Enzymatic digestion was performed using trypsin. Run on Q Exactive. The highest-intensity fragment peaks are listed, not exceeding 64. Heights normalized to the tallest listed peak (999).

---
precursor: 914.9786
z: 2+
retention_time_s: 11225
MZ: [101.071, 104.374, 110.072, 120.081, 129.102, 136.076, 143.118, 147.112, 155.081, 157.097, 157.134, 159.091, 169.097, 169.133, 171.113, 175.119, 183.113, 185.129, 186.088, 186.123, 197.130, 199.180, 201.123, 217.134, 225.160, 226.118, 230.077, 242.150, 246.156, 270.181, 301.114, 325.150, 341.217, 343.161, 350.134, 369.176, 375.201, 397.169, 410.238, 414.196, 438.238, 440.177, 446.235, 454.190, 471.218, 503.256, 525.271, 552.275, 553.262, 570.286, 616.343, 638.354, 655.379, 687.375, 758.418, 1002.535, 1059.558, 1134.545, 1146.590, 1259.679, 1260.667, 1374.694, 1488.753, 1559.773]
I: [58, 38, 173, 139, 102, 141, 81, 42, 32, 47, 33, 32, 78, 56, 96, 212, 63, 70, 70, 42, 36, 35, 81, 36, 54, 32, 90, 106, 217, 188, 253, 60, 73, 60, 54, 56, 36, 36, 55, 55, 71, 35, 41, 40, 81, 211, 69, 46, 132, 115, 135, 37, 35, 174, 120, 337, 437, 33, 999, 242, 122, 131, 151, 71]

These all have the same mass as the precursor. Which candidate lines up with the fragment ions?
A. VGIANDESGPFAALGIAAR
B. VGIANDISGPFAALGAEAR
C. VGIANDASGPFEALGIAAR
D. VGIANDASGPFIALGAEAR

B - VGIANDISGPFAALGAEAR.

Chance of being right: 0.99
Explained peaks: {"imm(F)": 120.08, "a(2)": 129.10, "internal-GI-CO": 143.12, "internal-GP": 155.08, "b(2)": 157.10, "internal-IA-CO": 157.13, "internal-GI": 171.11, "y(1)": 175.12, "internal-IS-H2O": 183.11, "internal-IA": 185.13, "internal-AN": 186.09, "internal-IS": 201.12, "internal-ND": 230.08, "internal-GIA": 242.15, "y(2)": 246.16, "b(3)": 270.18, "internal-AND": 301.11, "b(4)": 341.22, "internal-NDI": 343.16, "y(3)": 375.20, "internal-IAND": 414.20, "b(5)-NH3": 438.24, "y(4)": 446.24, "y(5)": 503.26, "b(6)-H2O": 552.28, "b(6)-NH3": 553.26, "b(6)": 570.29, "y(6)": 616.34, "y(7)": 687.38, "y(8)": 758.42, "y(10)": 1002.54, "y(11)": 1059.56, "y(12)": 1146.59, "y(13)": 1259.68, "y(14)": 1374.69, "y(15)": 1488.75, "y(16)": 1559.77}